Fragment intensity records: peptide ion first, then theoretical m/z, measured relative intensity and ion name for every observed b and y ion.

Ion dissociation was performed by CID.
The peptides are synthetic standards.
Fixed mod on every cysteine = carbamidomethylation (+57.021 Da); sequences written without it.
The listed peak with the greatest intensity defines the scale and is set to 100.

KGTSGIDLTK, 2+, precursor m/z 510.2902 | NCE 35
147.113	5	y1
186.124	8	b2
248.160	18	y2
361.245	82	y3
386.714	3	b8++
417.732	29	y8++
437.237	8	b9++
476.271	13	y4
544.309	8	b6
589.356	5	y5
646.377	16	y6
659.336	74	b7
733.409	16	y7
772.420	21	b8
834.457	21	y8
873.468	42	b9
891.478	100	y9

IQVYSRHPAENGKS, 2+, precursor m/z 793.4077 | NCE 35
242.150	7	b2
291.166	2	y3
341.218	5	b3
405.209	9	y4
504.282	1	b4
526.785	1	b9++
534.252	3	y5
591.314	7	b5
605.289	5	y6
623.302	8	y11++
648.328	14	b11++
672.836	10	y12++
676.839	20	b12++
702.342	42	y7
736.866	7	y13++
740.886	100	b13++
747.415	28	b6
839.401	8	y8
884.474	79	b7
981.526	2	b8
995.502	5	y9
1052.564	12	b9
1082.534	11	y10
1181.606	24	b10
1245.597	14	y11
1295.649	4	b11
1344.666	7	y12
1352.671	6	b12

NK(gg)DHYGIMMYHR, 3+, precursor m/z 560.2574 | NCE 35
175.119	10	y1
179.098	1	b2++
238.124	3	y3++
303.644	4	y4++
305.141	3	b4++
312.178	13	y2
357.188	19	b2
369.165	27	y5++
386.672	17	b5++
415.183	12	b6++
425.707	6	y6++
454.217	13	y7++
472.215	43	b3
475.241	52	y3
535.749	49	y8++
537.245	100	b8++
602.766	41	b9++
604.279	17	y9++
606.282	53	y4
609.274	14	b4
661.792	47	y10++
684.297	9	b10++
737.322	37	y5
752.827	25	b11++
772.337	5	b5
782.861	26	y11++
829.359	8	b6
850.406	5	y6
907.428	9	y7
942.443	8	b7
1070.491	2	y8
1073.483	2	b8

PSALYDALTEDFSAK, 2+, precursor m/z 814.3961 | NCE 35
256.129	11	b3
305.182	7	y3
369.213	20	b4
452.250	19	y4
532.277	21	b5
567.277	17	y5
630.293	3	y11++
647.304	42	b6
686.835	1	y12++
696.320	30	y6
718.341	16	b7
722.354	4	y13++
797.368	86	y7
831.425	15	b8
910.452	56	y8
932.472	9	b9
981.489	64	y9
1061.515	7	b10
1096.516	100	y10
1176.542	18	b11
1259.579	100	y11
1323.610	6	b12
1372.663	22	y12
1410.642	2	b13
1443.700	18	y13
1481.679	3	b14
1530.732	6	y14

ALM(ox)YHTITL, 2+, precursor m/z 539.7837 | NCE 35
185.128	5	b2
233.150	63	y2
316.647	2	b5++
332.164	6	b3
374.205	1	y6++
423.713	4	b7++
447.281	9	y4
474.236	94	b8++
495.227	5	b4
504.265	6	y8++
584.340	5	y5
632.286	7	b5
733.334	6	b6
747.404	18	y6
846.418	100	b7
894.439	22	y7
947.466	36	b8

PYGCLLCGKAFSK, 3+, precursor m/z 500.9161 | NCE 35
147.113	2	y1
191.110	1	y3++
234.145	5	y2
261.123	10	b2
318.145	3	b3
319.187	2	y6++
381.213	4	y3
399.202	7	y7++
452.250	5	y4
455.744	5	y8++
478.175	9	b4
512.286	3	y9++
560.768	3	b10++
580.345	2	y5
591.260	13	b5
592.302	8	y10++
620.812	100	y11++
634.302	2	b11++
637.367	10	y6
677.818	3	b12++
702.344	47	y12++
704.344	8	b6
797.397	12	y7
910.482	1	y8

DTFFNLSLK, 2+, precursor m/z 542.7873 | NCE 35
217.082	17	b2
260.197	6	y2
347.229	24	y3
361.216	1	y6++
364.150	10	b3
434.750	23	y7++
460.313	16	y4
485.274	7	y8++
511.219	15	b4
574.356	35	y5
625.262	5	b5
721.424	100	y6
738.346	6	b6
825.378	9	b7
868.493	79	y7
938.462	6	b8

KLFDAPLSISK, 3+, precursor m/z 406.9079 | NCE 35
147.113	1	y1
217.634	6	y4++
234.145	4	y2
242.186	1	b2
274.176	2	y5++
288.163	21	b5++
322.703	100	y6++
336.689	32	b6++
347.229	9	y3
358.221	3	y7++
389.255	5	b3
393.231	16	b7++
415.735	1	y8++
434.261	55	y4
436.747	9	b8++
493.289	2	b9++
504.282	29	b4
536.805	3	b10++
545.811	2	y10++
547.345	24	y5
575.319	75	b5
644.398	32	y6
672.372	6	b6
785.456	4	b7

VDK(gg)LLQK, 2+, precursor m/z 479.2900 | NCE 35
147.113	27	y1
215.103	8	b2
275.171	37	y2
342.208	8	b5++
372.242	4	y5++
388.255	59	y3
406.237	7	b6++
429.756	11	y6++
457.241	25	b3
570.325	57	b4
683.409	84	b5
743.477	3	y5
811.467	100	b6

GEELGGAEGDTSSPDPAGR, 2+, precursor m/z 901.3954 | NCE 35
303.178	2	y3
316.114	8	b3
400.230	92	y4
429.198	6	b4
444.215	1	y9++
486.219	7	b5
501.728	2	y10++
515.257	7	y5
530.239	2	y11++
543.241	4	b6
594.760	4	y12++
612.310	84	y6
614.278	17	b7
630.279	3	y13++
658.789	2	y14++
687.300	8	y15++
699.342	67	y7
743.321	64	b8
786.374	40	y8
800.342	9	b9
808.363	21	y17++
872.885	1	y18++
887.422	38	y9
915.369	14	b10
1002.449	22	y10
1016.417	19	b11
1059.470	100	y11
1103.449	31	b12
1188.513	66	y12
1190.481	41	b13
1259.550	22	y13
1287.534	2	b14
1316.571	38	y14
1373.593	63	y15
1402.560	52	b15
1486.677	4	y16
1570.650	11	b17
1627.672	5	b18